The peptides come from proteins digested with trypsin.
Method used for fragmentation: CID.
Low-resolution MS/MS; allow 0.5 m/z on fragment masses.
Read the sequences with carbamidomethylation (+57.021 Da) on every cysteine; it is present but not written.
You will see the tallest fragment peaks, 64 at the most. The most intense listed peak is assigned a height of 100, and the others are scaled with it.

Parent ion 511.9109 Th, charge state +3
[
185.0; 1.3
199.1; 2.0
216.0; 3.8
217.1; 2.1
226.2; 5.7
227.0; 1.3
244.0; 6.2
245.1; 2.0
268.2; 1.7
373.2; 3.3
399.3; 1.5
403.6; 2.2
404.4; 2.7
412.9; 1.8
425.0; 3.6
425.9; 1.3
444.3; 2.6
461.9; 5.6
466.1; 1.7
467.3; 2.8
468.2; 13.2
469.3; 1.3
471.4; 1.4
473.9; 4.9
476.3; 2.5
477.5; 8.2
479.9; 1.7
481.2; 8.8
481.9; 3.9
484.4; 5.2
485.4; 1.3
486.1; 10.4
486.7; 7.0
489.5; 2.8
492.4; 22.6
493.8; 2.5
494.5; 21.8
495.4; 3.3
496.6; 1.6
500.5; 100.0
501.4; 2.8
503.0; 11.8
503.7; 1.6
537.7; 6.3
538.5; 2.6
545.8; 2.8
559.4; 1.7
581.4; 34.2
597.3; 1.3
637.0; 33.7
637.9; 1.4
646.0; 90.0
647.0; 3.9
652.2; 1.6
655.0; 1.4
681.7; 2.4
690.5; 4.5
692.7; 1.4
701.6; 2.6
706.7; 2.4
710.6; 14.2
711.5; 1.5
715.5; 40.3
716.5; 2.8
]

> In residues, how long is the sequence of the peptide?
It has 13 residues.

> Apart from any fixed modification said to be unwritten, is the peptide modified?
Yes, a heavy SILAC label on K13.

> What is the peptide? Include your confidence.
{"NEESIHQHDAFAK(+8.01)": "almost certain"}

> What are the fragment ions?
  444.3 y4
  481.2 y8(2+)
  646.0 y11(2+)
  710.6 y12(2+)
  244.0 b2
  545.8 b9(2+)
  690.5 b12(2+)
  637.0 y11-H2O(2+)
  468.2 y12-H2O(3+)
  216.0 a2
  581.4 y10(2+) or b10(2+)

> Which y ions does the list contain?
y4, y8, y11 and y12.